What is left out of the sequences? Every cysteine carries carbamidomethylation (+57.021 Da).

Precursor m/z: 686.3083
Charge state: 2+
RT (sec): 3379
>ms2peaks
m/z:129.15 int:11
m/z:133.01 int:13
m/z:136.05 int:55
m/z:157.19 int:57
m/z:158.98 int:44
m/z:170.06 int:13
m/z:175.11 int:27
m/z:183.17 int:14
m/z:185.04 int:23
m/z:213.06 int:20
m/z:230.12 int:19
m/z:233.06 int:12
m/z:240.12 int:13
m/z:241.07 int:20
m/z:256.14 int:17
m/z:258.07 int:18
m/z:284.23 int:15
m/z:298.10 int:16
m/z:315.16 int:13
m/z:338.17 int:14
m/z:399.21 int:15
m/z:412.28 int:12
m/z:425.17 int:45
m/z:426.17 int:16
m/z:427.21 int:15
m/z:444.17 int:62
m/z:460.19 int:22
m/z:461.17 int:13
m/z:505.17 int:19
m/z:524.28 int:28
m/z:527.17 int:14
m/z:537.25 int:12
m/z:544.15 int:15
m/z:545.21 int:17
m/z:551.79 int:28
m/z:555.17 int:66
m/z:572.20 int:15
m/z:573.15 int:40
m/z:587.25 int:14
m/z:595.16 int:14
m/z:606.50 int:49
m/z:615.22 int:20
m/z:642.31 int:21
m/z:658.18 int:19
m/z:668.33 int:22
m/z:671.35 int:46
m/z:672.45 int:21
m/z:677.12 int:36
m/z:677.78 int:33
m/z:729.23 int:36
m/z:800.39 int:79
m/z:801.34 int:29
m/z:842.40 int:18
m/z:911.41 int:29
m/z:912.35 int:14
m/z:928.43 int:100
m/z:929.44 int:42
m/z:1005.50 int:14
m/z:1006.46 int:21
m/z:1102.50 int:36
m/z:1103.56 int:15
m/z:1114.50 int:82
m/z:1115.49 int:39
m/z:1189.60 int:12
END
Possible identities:
1. CPWQEFVSYR [0.99]
Explained intensity: 62%
From protein: Myozenin-3 (MYOZ3, Q8TDC0)
Order taken from the database: none
Marked peaks: 133.01 is a1, 136.05 is Imm-Y, 157.19 is y1-H2O, 158.98 is Imm-W, 175.11 is y1, 230.12 is a2, 240.12 is b2-H2O, 258.07 is b2, 338.17 is y2, 425.17 is y3, 444.17 is b3, 524.28 is y4, 544.15 is a4, 555.17 is b4-NH3, 572.20 is b4, 606.50 is y9(2+), 671.35 is y5, 672.45 is y5 isotope, 677.12 is parent-H2O(2+), 800.39 is y6, 801.34 is y6 isotope, 911.41 is y7-NH3, 912.35 is y7-NH3 isotope, 928.43 is y7, 929.44 is y7 isotope, 1006.46 is a8, 1114.50 is y8, 1115.49 is y8 isotope

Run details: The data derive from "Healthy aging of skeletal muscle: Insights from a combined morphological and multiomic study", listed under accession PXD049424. Material from Homo sapiens was analysed. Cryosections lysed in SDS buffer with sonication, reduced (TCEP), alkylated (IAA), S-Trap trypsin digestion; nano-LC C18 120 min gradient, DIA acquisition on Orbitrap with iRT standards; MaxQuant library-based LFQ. Sample details: material: skeletal muscle biopsy; clinical group: healthy (no neuromuscular disorder); extract: whole tissue protein lysate, tryptic digest. Cleavage enzyme: trypsin. Run on Orbitrap Fusion Lumos, fragmented with HCD. MS2 resolution: low (0.5 m/z tolerance).